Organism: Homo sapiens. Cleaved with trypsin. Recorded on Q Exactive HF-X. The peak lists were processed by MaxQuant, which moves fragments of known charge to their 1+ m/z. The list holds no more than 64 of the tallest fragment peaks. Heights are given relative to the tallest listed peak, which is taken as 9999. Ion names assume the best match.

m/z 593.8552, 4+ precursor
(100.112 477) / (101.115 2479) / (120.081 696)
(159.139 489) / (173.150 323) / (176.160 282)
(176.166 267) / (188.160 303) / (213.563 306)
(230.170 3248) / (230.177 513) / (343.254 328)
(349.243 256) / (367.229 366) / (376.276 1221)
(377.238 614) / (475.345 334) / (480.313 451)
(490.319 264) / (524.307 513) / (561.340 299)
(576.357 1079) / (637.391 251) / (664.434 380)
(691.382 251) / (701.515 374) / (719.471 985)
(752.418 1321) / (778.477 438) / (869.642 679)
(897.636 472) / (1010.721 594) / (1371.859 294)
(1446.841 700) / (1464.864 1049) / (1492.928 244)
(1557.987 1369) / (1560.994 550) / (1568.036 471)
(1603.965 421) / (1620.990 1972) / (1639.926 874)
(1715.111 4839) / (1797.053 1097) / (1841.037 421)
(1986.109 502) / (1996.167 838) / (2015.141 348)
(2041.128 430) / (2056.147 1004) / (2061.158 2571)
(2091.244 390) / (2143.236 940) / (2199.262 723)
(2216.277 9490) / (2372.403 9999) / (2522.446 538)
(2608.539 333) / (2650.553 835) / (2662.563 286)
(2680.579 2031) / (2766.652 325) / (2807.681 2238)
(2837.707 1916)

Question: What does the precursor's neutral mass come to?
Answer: Take the m/z, subtract 1.00728, multiply what remains by 4, and you get 2371.392 Da.

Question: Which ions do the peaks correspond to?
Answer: y1 +K(tmt) 376.276; y3 +AE 576.357; y4 +D 691.382; y7 +SK(tmt)K(tmt) 1492.928; y8 +Q 1620.990; y11 +FID 1996.167; b1 +(tmt)-F 377.238; b2 +F 524.307; b3 +I 637.391; b4 +D 752.418; b9 1797.053; y8-NH3 1603.965; a1 349.243; precursor 2372.403; Imm-F 120.081; cleaved tag 230.170

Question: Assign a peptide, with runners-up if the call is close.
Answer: (tmt)-FFIDQSK(tmt)K(tmt)DAEK(tmt)
Conf.: secure
Could also be: none

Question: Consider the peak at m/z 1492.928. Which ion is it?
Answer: Peak at m/z 1492.928, assigned y7: the last 7 residues (SKKDAEK), charge 1+.

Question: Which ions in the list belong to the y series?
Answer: y1, y3, y4, y7, y8 and y11.